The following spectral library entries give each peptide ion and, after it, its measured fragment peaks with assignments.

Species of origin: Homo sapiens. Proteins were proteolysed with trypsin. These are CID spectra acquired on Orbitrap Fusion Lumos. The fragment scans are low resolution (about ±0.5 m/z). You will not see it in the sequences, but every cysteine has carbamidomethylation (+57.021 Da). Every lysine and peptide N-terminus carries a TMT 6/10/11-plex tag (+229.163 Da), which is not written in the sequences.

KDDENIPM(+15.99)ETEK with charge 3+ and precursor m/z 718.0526
351.94 3 b2(2+)
376.30 4 y1
409.50 10 b3(2+)
458.59 5
474.04 3 b4(2+)
481.40 2 y6-H2O(2+)
490.57 22 y6(2+)
505.37 3 y2
517.10 2
529.37 2
531.14 21 b5(2+)
573.68 18
578.64 1
586.66 1
587.68 40 b6(2+)
588.51 2
592.88 4
606.52 5 y3
607.51 2 y3 M+1
633.22 2
633.86 4
636.33 4
642.37 3
654.49 5
664.92 7
677.73 1
682.49 2
685.46 1
686.54 2
688.58 2
691.29 7
694.43 16
697.13 100
698.41 2
700.51 3 b8-H2O(2+)
701.59 1
703.52 2
706.52 2
709.55 8 b8(2+)
735.50 4 y4
736.49 2 y4 M+1
742.60 1
774.41 3
818.54 2
824.88 1
889.42 2
915.58 7
916.55 6
961.61 1
962.53 2
966.54 2
967.75 1
979.62 13 y6
980.60 10 y6 M+1
981.39 1
998.27 3
999.24 3
1060.69 2 b5
1061.66 2 b5 M+1
1145.82 2
1146.74 1
1173.81 9 b6
1174.79 10
1336.79 1
Conf.: confident, 99%